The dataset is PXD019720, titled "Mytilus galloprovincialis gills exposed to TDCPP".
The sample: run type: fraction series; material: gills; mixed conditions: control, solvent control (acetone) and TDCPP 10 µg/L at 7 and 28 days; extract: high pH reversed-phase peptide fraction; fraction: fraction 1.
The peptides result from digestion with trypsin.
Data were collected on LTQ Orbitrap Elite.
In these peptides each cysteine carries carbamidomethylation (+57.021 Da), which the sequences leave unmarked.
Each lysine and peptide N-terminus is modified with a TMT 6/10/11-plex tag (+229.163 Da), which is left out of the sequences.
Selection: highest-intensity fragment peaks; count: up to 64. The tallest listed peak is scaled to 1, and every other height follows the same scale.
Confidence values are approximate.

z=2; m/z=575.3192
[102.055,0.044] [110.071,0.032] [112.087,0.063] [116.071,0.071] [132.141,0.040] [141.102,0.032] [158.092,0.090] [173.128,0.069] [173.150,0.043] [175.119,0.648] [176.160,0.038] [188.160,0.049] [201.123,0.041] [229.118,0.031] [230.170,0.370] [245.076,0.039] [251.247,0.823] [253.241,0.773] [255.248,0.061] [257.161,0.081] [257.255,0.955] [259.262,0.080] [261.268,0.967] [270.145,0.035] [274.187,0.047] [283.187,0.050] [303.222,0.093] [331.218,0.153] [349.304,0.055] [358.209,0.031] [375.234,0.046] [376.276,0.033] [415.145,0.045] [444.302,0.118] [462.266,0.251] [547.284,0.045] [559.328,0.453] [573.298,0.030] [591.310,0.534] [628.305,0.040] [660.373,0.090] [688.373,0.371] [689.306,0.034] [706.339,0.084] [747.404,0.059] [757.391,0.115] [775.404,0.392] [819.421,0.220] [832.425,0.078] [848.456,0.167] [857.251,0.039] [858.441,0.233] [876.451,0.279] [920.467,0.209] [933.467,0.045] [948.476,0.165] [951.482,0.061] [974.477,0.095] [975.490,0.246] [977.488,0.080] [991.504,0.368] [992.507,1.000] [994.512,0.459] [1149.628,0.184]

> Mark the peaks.
175.119 → y1
274.187 → y2
375.234 → y3
462.266 → y4
591.310 → y5
706.339 → y6
819.421 → y7
331.218 → b1
444.302 → b2
559.328 → b3
688.373 → b4
775.404 → b5
876.451 → b6
158.092 → y1-NH3
257.161 → y2-NH3
358.209 → y3-NH3
573.298 → y5-H2O
689.306 → y6-NH3
757.391 → b5-H2O
858.441 → b6-H2O
303.222 → a1
660.373 → a4
747.404 → a5
848.456 → a6
1149.628 → p
102.055 → E immonium
112.087 → R-NH3 immonium
230.170 → whole tag

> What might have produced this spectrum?
TLDESTVR, secure

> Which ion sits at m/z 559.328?
The peak at m/z 559.328 comes from b3, that is, the first 3 residues (TLD), charge 1+.

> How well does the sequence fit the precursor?
Calculation gives m/z 575.3193, hence an error of -0.1 ppm.

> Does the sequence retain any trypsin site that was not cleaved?
None were missed.